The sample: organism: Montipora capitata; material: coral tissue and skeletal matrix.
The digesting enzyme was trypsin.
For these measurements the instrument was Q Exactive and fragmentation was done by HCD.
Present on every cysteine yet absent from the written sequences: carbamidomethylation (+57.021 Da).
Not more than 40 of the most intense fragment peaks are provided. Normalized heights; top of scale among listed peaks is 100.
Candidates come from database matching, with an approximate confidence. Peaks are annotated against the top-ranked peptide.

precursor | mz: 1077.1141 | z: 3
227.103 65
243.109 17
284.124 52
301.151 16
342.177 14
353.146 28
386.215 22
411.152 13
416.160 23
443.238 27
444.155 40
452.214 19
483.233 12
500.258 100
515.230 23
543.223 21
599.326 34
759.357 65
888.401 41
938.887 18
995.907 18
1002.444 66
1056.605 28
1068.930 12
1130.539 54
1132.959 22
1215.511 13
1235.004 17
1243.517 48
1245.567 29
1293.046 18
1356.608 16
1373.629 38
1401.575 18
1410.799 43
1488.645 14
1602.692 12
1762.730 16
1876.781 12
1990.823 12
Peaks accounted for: no assignments
Sequences that fit: not identified
Measured neutral mass: 3228.320 Da